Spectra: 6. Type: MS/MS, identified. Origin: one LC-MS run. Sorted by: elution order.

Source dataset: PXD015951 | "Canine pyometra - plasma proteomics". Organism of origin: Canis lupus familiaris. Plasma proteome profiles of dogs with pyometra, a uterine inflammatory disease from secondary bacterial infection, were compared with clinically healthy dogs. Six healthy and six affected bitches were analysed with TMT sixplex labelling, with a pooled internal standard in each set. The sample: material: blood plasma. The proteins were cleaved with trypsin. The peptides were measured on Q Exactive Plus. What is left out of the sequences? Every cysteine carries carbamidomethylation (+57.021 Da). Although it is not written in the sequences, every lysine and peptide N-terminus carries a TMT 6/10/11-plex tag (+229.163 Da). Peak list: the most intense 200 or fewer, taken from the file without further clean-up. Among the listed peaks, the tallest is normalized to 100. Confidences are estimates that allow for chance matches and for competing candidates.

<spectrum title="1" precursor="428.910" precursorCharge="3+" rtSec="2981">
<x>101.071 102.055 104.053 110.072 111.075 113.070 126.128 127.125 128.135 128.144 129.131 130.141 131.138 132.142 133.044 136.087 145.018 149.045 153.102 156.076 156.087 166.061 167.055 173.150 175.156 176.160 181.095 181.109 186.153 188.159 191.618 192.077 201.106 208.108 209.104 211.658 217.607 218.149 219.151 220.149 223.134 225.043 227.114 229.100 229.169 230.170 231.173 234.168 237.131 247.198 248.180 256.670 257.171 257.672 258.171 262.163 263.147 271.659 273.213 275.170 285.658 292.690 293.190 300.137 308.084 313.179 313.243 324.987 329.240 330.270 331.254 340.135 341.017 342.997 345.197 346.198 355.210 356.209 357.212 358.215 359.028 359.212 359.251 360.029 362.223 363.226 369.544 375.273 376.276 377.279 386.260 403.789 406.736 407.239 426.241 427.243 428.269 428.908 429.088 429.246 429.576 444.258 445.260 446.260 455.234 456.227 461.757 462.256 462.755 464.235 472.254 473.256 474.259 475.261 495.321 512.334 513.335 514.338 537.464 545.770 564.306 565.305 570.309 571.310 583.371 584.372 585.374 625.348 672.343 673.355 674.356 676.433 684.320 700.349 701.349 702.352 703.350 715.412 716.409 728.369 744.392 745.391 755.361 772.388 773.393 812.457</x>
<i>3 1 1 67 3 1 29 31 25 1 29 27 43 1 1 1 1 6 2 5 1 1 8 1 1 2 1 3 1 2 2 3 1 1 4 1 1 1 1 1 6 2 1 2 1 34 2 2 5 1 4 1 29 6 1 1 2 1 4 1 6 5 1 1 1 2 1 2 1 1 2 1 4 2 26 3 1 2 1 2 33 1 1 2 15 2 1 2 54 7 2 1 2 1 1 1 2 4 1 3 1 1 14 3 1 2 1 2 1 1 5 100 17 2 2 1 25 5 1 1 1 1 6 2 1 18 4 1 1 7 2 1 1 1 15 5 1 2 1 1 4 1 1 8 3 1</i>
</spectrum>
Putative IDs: {"DQPMAHK": "99%"}
Modified residues: only the fixed ones; Share of listed intensity explained: 80%; Cleavages seen: 6 of 6; Order not fixed by the main ion series: none
Peak annotations: 101.07 = Q immonium | 104.05 = M immonium | 110.07 = H immonium | 111.08 = H immonium 13C | 126.13 = tag reporter | 127.13 = tag reporter | 128.14 = tag reporter | 129.13 = tag reporter | 130.14 = tag reporter | 131.14 = tag reporter | 132.14 = tag reporter 13C | 181.11 = AH-CO internal | 201.11 = PM-CO internal | 209.10 = AH internal | 229.10 = PM internal | 230.17 = whole tag | 231.17 = whole tag 13C | 257.17 = y2²⁺ | 257.67 = y2²⁺ 13C | 292.69 = y3²⁺ | 293.19 = y3²⁺ 13C | 300.14 = PMA internal | 345.20 = b1 | 346.20 = b1 13C | 359.25 = y1-NH3 | 376.28 = y1 | 377.28 = y1 13C | 406.74 = y5²⁺ | 407.24 = y5²⁺ 13C | 428.91 = prec³⁺ | 429.25 = prec³⁺ 13C | 429.58 = prec³⁺ 13C2 | 445.26 = a2 | 446.26 = a2 13C | 456.23 = b2-NH3 | 462.26 = y6-NH3²⁺ | 462.76 = y6-NH3²⁺ 13C | 473.26 = b2 | 474.26 = b2 13C | 475.26 = b2 13C2 | 495.32 = y2-H2O | 513.34 = y2 | 514.34 = y2 13C | 570.31 = b3 | 571.31 = b3 13C | 584.37 = y3 | 585.37 = y3 13C | 673.36 = a4 | 674.36 = a4 13C | 684.32 = b4-NH3 | 701.35 = b4 | 702.35 = b4 13C | 703.35 = b4 13C2 | 715.41 = y4 | 716.41 = y4 13C | 744.39 = a5 | 745.39 = a5 13C | 755.36 = b5-NH3 | 772.39 = b5 | 773.39 = b5 13C | 812.46 = y5

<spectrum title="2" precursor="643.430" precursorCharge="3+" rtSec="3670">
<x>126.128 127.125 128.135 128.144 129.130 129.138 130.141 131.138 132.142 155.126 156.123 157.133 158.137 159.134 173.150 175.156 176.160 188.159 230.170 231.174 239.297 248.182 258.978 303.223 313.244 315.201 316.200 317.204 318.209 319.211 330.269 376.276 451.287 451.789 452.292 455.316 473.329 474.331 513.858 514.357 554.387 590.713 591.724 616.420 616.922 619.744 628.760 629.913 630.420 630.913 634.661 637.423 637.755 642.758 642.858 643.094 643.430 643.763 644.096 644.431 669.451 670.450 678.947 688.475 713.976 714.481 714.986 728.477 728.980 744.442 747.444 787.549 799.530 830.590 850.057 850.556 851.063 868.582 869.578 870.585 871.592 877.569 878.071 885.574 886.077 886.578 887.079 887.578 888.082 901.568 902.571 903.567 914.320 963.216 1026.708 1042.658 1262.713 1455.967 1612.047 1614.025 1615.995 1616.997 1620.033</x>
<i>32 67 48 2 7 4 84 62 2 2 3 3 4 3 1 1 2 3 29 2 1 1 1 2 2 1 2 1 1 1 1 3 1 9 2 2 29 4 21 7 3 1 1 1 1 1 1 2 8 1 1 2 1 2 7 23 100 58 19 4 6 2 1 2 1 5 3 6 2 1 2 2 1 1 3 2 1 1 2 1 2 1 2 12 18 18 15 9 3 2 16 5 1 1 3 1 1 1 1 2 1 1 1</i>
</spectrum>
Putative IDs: {"TKVDKPVPK": "99%"}
Modified residues: only the fixed ones; Share of listed intensity explained: 76%; Cleavages seen: 8 of 8; Order not fixed by the main ion series: none
Peak annotations: 126.13 = tag reporter | 127.13 = tag reporter | 128.14 = tag reporter | 129.13 = tag reporter | 129.14 = tag reporter | 130.14 = tag reporter | 131.14 = tag reporter | 132.14 = tag reporter 13C | 230.17 = whole tag | 231.17 = whole tag 13C | 303.22 = a1 | 376.28 = y1 | 451.79 = b4²⁺ | 452.29 = b4²⁺ 13C | 455.32 = y2-H2O | 473.33 = y2 | 474.33 = y2 13C | 513.86 = y5²⁺ | 514.36 = y5²⁺ 13C | 554.39 = y3-H2O | 630.42 = b5²⁺ | 637.42 = prec-H2O³⁺ | 637.76 = prec-H2O³⁺ 13C | 643.43 = prec³⁺ | 643.76 = prec³⁺ 13C | 644.10 = prec³⁺ 13C2 | 644.43 = prec³⁺ 13C3 | 669.45 = y4 | 670.45 = y4 13C | 678.95 = b6²⁺ | 688.48 = b2 | 728.48 = b7²⁺ | 728.98 = b7²⁺ 13C | 787.55 = b3 | 799.53 = y8²⁺ | 902.57 = b4 | 903.57 = b4 13C | 1026.71 = y5

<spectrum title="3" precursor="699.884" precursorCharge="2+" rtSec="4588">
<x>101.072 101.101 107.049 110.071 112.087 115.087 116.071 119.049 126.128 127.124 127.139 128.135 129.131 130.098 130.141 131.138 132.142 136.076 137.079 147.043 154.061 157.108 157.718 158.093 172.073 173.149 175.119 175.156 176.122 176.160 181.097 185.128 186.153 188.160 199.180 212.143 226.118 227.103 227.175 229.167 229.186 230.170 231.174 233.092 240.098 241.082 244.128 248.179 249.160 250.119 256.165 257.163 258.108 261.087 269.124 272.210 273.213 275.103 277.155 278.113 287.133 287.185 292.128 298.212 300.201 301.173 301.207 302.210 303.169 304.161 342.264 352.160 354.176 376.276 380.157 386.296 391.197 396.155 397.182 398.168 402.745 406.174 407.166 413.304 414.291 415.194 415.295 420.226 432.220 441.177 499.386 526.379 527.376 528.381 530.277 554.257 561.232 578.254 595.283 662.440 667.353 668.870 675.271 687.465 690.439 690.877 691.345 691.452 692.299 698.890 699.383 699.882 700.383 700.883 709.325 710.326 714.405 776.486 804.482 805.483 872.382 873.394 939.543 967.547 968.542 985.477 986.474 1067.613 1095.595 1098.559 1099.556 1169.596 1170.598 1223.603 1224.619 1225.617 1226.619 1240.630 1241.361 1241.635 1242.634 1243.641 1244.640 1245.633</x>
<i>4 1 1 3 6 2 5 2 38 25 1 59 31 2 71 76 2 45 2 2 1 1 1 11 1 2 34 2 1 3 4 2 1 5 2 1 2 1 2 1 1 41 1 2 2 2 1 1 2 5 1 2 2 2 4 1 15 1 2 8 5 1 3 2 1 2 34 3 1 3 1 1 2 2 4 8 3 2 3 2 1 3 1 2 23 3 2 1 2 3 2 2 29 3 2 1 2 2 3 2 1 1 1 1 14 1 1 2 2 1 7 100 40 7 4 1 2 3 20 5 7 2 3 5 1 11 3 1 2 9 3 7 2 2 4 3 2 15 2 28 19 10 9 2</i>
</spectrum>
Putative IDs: {"AILYNYQER": "99%"}
Modified residues: only the fixed ones; Share of listed intensity explained: 79%; Cleavages seen: 8 of 8; Source protein: Complement C3 (C3, A0A8C0NYP3); Location: 899-907; Order not fixed by the main ion series: none
Peak annotations: 101.07 = Q immonium | 112.09 = R-NH3 immonium | 126.13 = tag reporter | 127.12 = tag reporter | 127.14 = tag reporter | 128.14 = tag reporter | 129.13 = tag reporter | 130.14 = tag reporter | 131.14 = tag reporter | 132.14 = tag reporter 13C | 136.08 = Y immonium | 137.08 = Y immonium 13C | 157.11 = y1-H2O | 158.09 = y1-NH3 | 175.12 = y1 | 176.12 = y1 13C | 199.18 = IL-CO internal | 227.18 = IL internal | 230.17 = whole tag | 231.17 = whole tag 13C | 240.10 = QE-H2O internal | 249.16 = LY-CO internal | 250.12 = YN-CO internal | 258.11 = QE internal | 273.21 = a1 | 277.16 = LY internal | 278.11 = YN internal | 287.13 = y2-NH3 | 292.13 = YQ internal | 301.21 = b1 | 302.21 = b1 13C | 304.16 = y2 | 386.30 = a2 | 391.20 = LYN internal | 406.17 = NYQ internal | 414.29 = b2 | 415.19 = y3-NH3 | 415.30 = b2 13C | 432.22 = y3 | 441.18 = YNY internal | 527.38 = b3 | 528.38 = b3 13C | 554.26 = LYNY internal | 578.25 = y4-NH3 | 595.28 = y4 | 662.44 = a4 | 690.44 = b4 | 690.88 = prec-H2O²⁺ | 692.30 = y5-NH3 | 699.88 = prec²⁺ | 700.38 = prec²⁺ 13C | 700.88 = prec²⁺ 13C2 | 709.33 = y5 | 710.33 = y5 13C | 776.49 = a5 | 804.48 = b5 | 805.48 = b5 13C | 872.38 = y6 | 939.54 = a6 | 967.55 = b6 | 985.48 = y7 | 986.47 = y7 13C | 1067.61 = a7 | 1095.60 = b7 | 1098.56 = y8 | 1099.56 = y8 13C

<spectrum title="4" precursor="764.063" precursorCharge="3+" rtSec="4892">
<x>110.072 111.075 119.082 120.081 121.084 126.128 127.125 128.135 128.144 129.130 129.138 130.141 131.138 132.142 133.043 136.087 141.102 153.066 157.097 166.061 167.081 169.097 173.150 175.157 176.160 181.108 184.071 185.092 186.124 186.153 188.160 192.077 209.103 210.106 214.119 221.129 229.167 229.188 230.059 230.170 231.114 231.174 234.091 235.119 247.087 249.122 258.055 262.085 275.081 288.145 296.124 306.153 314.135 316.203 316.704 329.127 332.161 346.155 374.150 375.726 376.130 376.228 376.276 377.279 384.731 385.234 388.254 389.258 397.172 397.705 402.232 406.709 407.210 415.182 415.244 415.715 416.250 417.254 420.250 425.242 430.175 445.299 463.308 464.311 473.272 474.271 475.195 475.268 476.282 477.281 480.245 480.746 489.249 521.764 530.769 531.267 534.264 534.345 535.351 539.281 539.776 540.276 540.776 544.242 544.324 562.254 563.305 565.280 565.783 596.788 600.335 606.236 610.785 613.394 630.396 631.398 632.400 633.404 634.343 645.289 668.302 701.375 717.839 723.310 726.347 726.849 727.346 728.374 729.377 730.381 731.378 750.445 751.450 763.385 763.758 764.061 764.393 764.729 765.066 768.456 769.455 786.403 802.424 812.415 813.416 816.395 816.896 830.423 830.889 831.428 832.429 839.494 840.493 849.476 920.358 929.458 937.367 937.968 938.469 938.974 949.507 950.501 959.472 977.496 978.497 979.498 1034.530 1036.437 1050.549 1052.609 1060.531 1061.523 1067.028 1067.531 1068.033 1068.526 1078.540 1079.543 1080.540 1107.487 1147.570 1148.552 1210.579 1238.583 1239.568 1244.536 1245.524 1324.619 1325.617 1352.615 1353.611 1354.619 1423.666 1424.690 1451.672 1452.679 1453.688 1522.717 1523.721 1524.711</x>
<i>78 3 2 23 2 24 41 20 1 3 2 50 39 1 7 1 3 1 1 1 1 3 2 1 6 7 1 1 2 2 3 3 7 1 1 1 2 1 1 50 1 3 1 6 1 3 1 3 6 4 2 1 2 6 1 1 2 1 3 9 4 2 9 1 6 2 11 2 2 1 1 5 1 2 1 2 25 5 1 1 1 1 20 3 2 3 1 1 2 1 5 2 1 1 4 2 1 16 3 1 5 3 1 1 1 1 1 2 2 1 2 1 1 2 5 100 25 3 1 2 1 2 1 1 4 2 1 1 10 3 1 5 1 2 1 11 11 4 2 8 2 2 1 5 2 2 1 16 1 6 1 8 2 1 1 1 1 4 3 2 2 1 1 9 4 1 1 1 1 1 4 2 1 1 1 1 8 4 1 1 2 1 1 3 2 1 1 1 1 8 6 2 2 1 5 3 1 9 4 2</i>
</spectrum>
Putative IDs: {"WPSETFTCNVAHPASK": "99%"}
Modified residues: only the fixed ones; Share of listed intensity explained: 84%; Cleavages seen: 14 of 15; Order not fixed by the main ion series: P2-S3
Peak annotations: 110.07 = H immonium | 111.08 = H immonium 13C | 120.08 = F immonium | 121.08 = F immonium 13C | 126.13 = tag reporter | 127.13 = tag reporter | 128.14 = tag reporter | 129.13 = tag reporter | 129.14 = tag reporter | 130.14 = tag reporter | 131.14 = tag reporter | 132.14 = tag reporter 13C | 133.04 = C(cam) immonium | 141.10 = PA-CO internal | 157.10 = PS-CO internal | 167.08 = PS-H2O internal | 169.10 = PA internal | 181.11 = AH-CO internal | 185.09 = PS internal | 186.12 = NV-CO internal | 209.10 = AH internal | 210.11 = AH internal 13C | 214.12 = NV internal | 221.13 = TF-CO internal | 230.17 = whole tag | 231.11 = TF-H2O internal | 231.17 = whole tag 13C | 234.09 = TC-CO internal | 235.12 = HP internal | 247.09 = CN-CO internal | 249.12 = TF internal | 262.09 = TC internal | 275.08 = CN internal | 296.12 = PSE-H2O internal | 314.14 = PSE internal | 316.20 = y4²⁺ | 316.70 = y4²⁺ 13C | 374.15 = CNV internal | 375.73 = y5-H2O²⁺ | 376.13 = TCN internal | 376.23 = y5-H2O²⁺ 13C | 376.28 = y1 | 377.28 = y1 13C | 384.73 = y5²⁺ | 385.23 = y5²⁺ 13C | 388.25 = a1 | 389.26 = a1 13C | 415.18 = PSET internal | 416.25 = b1 | 417.25 = b1 13C | 420.25 = y6²⁺ | 445.30 = y2-H2O | 463.31 = y2 | 464.31 = y2 13C | 475.20 = TCNV internal | 534.35 = y3 | 535.35 = y3 13C | 562.25 = PSETF internal | 600.34 = b3 | 631.40 = y4 | 632.40 = y4 13C | 633.40 = y4 13C2 | 729.38 = b4 | 730.38 = b4 13C | 731.38 = b4 13C2 | 750.45 = y5-H2O | 751.45 = y5-H2O 13C | 764.06 = prec³⁺ | 764.39 = prec³⁺ 13C | 764.73 = prec³⁺ 13C2 | 765.07 = prec³⁺ 13C3 | 768.46 = y5 | 769.46 = y5 13C | 802.42 = a5 | 812.42 = b5-H2O | 813.42 = b5-H2O 13C | 830.42 = b5 | 831.43 = b5 13C | 832.43 = b5 13C2 | 839.49 = y6 | 840.49 = y6 13C | 929.46 = y15-NH3²⁺ | 937.97 = y15²⁺ | 938.47 = y15²⁺ 13C | 938.97 = y15²⁺ 13C2 | 977.50 = b6 | 978.50 = b6 13C | 979.50 = b6 13C2 | 1050.55 = a7 | 1052.61 = y8 | 1060.53 = b7-H2O | 1078.54 = b7 | 1079.54 = b7 13C | 1080.54 = b7 13C2 | 1324.62 = a9 | 1325.62 = a9 13C | 1352.62 = b9 | 1353.61 = b9 13C | 1354.62 = b9 13C2 | 1451.67 = b10 | 1452.68 = b10 13C | 1453.69 = b10 13C2 | 1522.72 = b11 | 1523.72 = b11 13C

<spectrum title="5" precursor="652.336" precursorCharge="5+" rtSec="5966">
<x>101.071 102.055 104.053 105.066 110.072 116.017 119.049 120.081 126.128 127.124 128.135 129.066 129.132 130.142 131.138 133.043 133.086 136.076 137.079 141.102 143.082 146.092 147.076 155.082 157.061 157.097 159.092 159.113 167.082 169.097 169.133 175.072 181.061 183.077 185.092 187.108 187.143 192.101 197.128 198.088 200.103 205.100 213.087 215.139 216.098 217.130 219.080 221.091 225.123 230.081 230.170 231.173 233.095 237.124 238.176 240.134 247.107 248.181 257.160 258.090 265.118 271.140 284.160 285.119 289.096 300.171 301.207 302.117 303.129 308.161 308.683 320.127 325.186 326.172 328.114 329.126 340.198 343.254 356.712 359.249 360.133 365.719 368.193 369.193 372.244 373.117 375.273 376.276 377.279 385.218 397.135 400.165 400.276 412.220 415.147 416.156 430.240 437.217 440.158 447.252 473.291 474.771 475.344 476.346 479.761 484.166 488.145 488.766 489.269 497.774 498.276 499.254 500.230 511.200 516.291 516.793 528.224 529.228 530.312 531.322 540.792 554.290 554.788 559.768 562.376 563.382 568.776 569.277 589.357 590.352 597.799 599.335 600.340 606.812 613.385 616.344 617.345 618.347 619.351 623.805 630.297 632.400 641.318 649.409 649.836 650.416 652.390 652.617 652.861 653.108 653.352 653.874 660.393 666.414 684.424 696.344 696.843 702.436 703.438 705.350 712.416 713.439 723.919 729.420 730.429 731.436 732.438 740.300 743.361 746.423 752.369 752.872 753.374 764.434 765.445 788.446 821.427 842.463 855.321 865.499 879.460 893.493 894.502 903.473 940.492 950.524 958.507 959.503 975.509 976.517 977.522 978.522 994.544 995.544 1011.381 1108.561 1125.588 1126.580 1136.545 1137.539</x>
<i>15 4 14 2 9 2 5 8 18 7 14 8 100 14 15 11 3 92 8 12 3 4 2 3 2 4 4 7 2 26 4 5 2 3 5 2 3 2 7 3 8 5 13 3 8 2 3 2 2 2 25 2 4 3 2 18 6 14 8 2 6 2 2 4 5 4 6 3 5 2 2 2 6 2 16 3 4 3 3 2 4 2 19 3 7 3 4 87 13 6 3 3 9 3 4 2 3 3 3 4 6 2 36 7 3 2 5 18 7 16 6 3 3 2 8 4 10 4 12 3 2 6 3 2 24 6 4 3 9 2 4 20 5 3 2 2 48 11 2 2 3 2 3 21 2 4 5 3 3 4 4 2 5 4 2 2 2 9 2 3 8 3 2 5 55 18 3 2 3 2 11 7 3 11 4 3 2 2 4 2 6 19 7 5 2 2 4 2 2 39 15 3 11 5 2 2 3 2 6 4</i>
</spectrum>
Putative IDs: {"AATGSLYTMSSQLTLPAAQCPDDSSVK": "99%"}
Modified residues: only the fixed ones; Share of listed intensity explained: 78%; Cleavages seen: 18 of 26; Order not fixed by the main ion series: S10-L15, P16-Q19
Peak annotations: 101.07 = Q immonium | 104.05 = M immonium | 126.13 = tag reporter | 127.12 = tag reporter | 128.14 = tag reporter | 129.13 = tag reporter | 130.14 = tag reporter | 131.14 = tag reporter | 133.04 = C(cam) immonium | 136.08 = Y immonium | 137.08 = Y immonium 13C | 141.10 = PA-CO internal | 143.08 = AA internal | 147.08 = SS-CO internal | 157.06 = SS-H2O internal | 159.11 = SV-CO internal | 169.10 = PA internal | 175.07 = SS internal | 185.09 = PD-CO internal | 187.11 = SV internal | 187.14 = LT-CO internal | 197.13 = LT-H2O internal | 198.09 = SQ-H2O internal | 200.10 = AQ internal | 205.10 = TM-CO internal | 213.09 = PD internal | 215.14 = LT internal | 216.10 = SQ internal | 219.08 = MS internal | 230.17 = whole tag | 231.17 = whole tag 13C | 233.10 = TM internal | 237.12 = YT-CO internal | 238.18 = y2²⁺ | 240.13 = PAA internal | 247.11 = YT-H2O internal | 258.09 = CP internal | 265.12 = YT internal | 271.14 = AAQ internal | 285.12 = SSQ-H2O internal | 289.10 = QC internal | 301.21 = b1 | 302.12 = TMS-H2O internal | 303.13 = SSQ internal | 320.13 = TMS internal | 328.11 = PDD internal | 359.25 = y1-NH3 | 360.13 = AQC internal | 368.19 = PAAQ internal | 369.19 = PAAQ internal 13C | 372.24 = b2 | 373.12 = CPD internal | 376.28 = y1 | 377.28 = y1 13C | 415.15 = PDDS internal | 473.29 = b3 | 475.34 = y2 | 476.35 = y2 13C | 479.76 = y7-H2O²⁺ | 488.15 = CPDD internal | 488.77 = y7²⁺ | 489.27 = y7²⁺ 13C | 528.22 = PAAQC internal | 529.23 = PAAQC internal 13C | 530.31 = b4 | 559.77 = y8-H2O²⁺ | 562.38 = y3 | 563.38 = y3 13C | 568.78 = y8²⁺ | 569.28 = y8²⁺ 13C | 599.34 = b5-H2O | 600.34 = b5-H2O 13C | 617.35 = b5 | 618.35 = b5 13C | 619.35 = b5 13C2 | 623.81 = y9-H2O²⁺ | 649.41 = y4 | 650.42 = y4 13C | 702.44 = a6 | 703.44 = a6 13C | 712.42 = b6-H2O | 730.43 = b6 | 731.44 = b6 13C | 732.44 = b6 13C2 | 743.36 = y12-H2O²⁺ | 746.42 = y5-H2O | 752.37 = y12²⁺ | 752.87 = y12²⁺ 13C | 753.37 = y12²⁺ 13C2 | 764.43 = y5 | 865.50 = a7 | 879.46 = y6 | 893.49 = b7 | 894.50 = b7 13C | 958.51 = y7-H2O | 959.50 = y7-H2O 13C | 976.52 = y7 | 977.52 = y7 13C | 978.52 = y7 13C2 | 994.54 = b8 | 995.54 = b8 13C | 1125.59 = b9 | 1136.55 = y8 | 1137.54 = y8 13C

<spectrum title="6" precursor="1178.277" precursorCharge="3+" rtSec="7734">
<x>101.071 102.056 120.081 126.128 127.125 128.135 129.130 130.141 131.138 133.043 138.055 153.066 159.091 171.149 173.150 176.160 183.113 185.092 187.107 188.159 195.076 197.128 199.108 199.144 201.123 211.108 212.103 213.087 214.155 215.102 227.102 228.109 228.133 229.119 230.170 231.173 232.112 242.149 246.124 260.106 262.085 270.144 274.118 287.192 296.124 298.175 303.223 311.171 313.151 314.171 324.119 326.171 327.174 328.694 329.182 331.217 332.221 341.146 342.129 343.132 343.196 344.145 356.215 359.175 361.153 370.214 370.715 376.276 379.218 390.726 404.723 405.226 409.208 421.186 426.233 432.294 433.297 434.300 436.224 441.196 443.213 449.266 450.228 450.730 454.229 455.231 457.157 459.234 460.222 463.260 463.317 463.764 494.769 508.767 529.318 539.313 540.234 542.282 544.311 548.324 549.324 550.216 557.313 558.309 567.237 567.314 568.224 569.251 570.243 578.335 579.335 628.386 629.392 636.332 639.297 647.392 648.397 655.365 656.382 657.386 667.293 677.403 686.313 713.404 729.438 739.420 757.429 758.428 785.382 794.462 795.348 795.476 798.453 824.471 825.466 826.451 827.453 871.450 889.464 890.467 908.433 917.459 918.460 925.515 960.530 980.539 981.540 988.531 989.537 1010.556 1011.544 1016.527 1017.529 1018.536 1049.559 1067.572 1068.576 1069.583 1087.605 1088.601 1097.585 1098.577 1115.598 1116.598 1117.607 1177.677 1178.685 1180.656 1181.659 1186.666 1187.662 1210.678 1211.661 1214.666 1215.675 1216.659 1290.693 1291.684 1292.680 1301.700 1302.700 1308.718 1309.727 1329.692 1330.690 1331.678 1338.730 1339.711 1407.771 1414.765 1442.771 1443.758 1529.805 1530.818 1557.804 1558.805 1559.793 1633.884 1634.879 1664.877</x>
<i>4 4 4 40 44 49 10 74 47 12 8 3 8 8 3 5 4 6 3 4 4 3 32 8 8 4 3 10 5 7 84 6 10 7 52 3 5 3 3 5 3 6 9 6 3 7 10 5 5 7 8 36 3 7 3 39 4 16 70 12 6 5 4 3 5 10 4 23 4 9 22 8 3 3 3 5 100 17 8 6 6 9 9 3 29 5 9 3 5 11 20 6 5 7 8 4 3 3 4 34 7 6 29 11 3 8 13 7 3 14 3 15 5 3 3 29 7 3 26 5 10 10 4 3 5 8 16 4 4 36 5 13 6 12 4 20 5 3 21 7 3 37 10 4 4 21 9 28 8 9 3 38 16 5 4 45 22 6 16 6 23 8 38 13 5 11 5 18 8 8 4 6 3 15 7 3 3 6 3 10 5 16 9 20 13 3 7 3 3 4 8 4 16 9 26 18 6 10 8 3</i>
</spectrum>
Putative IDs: {"TPEVTCVVVDLDPEDPEVQISWFVDGK via the M+1 peak": "90%"}
Modified residues: only the fixed ones; Share of listed intensity explained: 79%; Cleavages seen: 22 of 26; Order not fixed by the main ion series: P2-E3, P13-D15, P16-E17
Peak annotations: 101.07 = Q immonium | 102.06 = E immonium | 120.08 = F immonium | 126.13 = tag reporter | 127.13 = tag reporter | 128.14 = tag reporter | 129.13 = tag reporter | 130.14 = tag reporter | 131.14 = tag reporter | 133.04 = C(cam) immonium | 159.09 = W immonium | 171.15 = VV-CO internal | 183.11 = VT-H2O internal | 185.09 = DP-CO internal | 187.11 = VD-CO internal | 199.11 = PE-CO internal | 199.14 = VV internal | 201.12 = VT internal | 211.11 = EV-H2O internal | 213.09 = DP internal | 214.16 = QI-CO internal | 215.10 = VD internal | 227.10 = PE internal | 228.13 = VQ internal | 229.12 = EV internal | 230.17 = whole tag | 231.17 = whole tag 13C | 232.11 = CV-CO internal | 242.15 = QI internal | 246.12 = SW-CO internal | 260.11 = CV internal | 262.09 = TC internal | 274.12 = SW internal | 303.22 = a1 | 311.17 = QIS-H2O internal | 314.17 = VVD internal | 324.12 = DPE-H2O internal | 326.17 = PEV internal | 327.17 = PEV internal 13C | 329.18 = QIS internal | 331.22 = b1 | 332.22 = b1 13C | 342.13 = DPE internal | 343.13 = DPE internal 13C | 344.15 = DLD internal | 359.18 = CVV internal | 361.15 = VTC internal | 376.28 = y1 | 421.19 = SWF internal | 433.30 = y2 | 434.30 = y2 13C | 441.20 = DLDP internal | 443.21 = VDLD internal | 454.23 = PEVQ internal | 455.23 = PEVQ internal 13C | 457.16 = DPED internal | 460.22 = VTCV internal | 529.32 = a3 | 548.32 = y3 | 549.32 = y3 13C | 557.31 = b3 | 567.31 = PEVQI internal | 568.22 = PEDPE internal | 628.39 = a4 | 629.39 = a4 13C | 647.39 = y4 | 648.40 = y4 13C | 656.38 = b4 | 657.39 = b4 13C | 667.29 = PEDPEV internal | 686.31 = PEVTCV internal | 729.44 = a5 | 739.42 = b5-H2O | 757.43 = b5 | 758.43 = b5 13C | 794.46 = y5 | 889.46 = a6 | 890.47 = a6 13C | 917.46 = b6 | 918.46 = b6 13C | 980.54 = y6 | 981.54 = y6 13C | 988.53 = a7 | 989.54 = a7 13C | 1016.53 = b7 | 1017.53 = b7 13C | 1018.54 = b7 13C2 | 1049.56 = y7-H2O | 1067.57 = y7 | 1068.58 = y7 13C | 1069.58 = y7 13C2 | 1087.61 = a8 | 1088.60 = a8 13C | 1097.59 = b8-H2O | 1115.60 = b8 | 1116.60 = b8 13C | 1117.61 = b8 13C2 | 1180.66 = y8 | 1181.66 = y8 13C | 1186.67 = a9 | 1187.66 = a9 13C | 1214.67 = b9 | 1215.68 = b9 13C | 1290.69 = y9-H2O | 1291.68 = y9-NH3 | 1292.68 = y9-NH3 13C | 1301.70 = a10 | 1302.70 = a10 13C | 1308.72 = y9 | 1309.73 = y9 13C | 1329.69 = b10 | 1330.69 = b10 13C | 1407.77 = y10 | 1442.77 = b11 | 1529.81 = a12 | 1530.82 = a12 13C | 1557.80 = b12 | 1558.81 = b12 13C | 1633.88 = y12 | 1634.88 = y12 13C